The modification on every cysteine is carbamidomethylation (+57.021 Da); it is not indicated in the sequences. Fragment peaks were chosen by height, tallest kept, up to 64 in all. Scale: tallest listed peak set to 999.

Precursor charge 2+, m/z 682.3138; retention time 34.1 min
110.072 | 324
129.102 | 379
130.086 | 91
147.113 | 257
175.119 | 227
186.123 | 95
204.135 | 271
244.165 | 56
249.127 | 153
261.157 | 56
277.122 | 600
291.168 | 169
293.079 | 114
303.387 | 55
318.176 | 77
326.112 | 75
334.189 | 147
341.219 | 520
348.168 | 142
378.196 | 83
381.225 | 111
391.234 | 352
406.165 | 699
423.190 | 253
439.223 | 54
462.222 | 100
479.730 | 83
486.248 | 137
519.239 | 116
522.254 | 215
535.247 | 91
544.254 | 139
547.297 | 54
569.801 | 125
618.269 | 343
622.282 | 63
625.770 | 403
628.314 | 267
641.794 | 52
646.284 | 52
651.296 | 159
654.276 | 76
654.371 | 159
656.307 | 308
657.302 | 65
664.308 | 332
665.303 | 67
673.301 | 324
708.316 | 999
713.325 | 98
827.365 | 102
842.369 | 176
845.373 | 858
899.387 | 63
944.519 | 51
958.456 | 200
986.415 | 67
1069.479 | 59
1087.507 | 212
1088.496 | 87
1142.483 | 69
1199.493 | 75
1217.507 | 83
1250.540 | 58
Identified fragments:
- 110.072: Imm-H
- 129.102: y1-H2O
- 130.086: y1-NH3
- 147.113: y1
- 186.123: y2-H2O
- 204.135: y2
- 249.127: a2
- 277.122: b2
- 291.168: y3
- 293.079: int. M(+31.99)E
- 348.168: b6-H2O^2
- 378.196: y4
- 406.165: b3
- 423.190: y9^2
- 479.730: y10^2
- 519.239: b4
- 522.254: y6
- 535.247: y11-H2O^2
- 544.254: y11^2
- 625.770: y12^2
- 628.314: a5
- 651.296: y7
- 656.307: b5
- 673.301: parent-H2O^2
- 708.316: y8
- 713.325: b6
- 827.365: y9-H2O
- 842.369: b7
- 845.373: y9
- 899.387: b8
- 958.456: y10
- 986.415: b9
- 1069.479: y11-H2O
- 1087.507: y11
- 1142.483: b11-H2O
- 1199.493: b12-H2O
- 1217.507: b12
- 1250.540: y12
Peptide call: LM(+31.99)ELHGEGSSSGK
Confidence in the match: 0.90
Mods: dioxidation on M2
Chemical formula: C54H90N16O23S
Monoisotopic mass: 1362.6085 Da
Error: +3.3 ppm
Cleavages seen: 12 of 12
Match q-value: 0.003
Protein: Small ribosomal subunit protein eS1 (RPS3A, P61247)
Taxon: Homo sapiens
Measured neutral mass: 1362.613 Da

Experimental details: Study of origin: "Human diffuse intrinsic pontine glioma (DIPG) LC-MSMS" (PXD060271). Organism: Homo sapiens. Sample conditions: material: cells; extract: anti-Flag immunoprecipitation. Proteolysis was carried out with trypsin. Instrument: Q Exactive HF (fragmentation by HCD).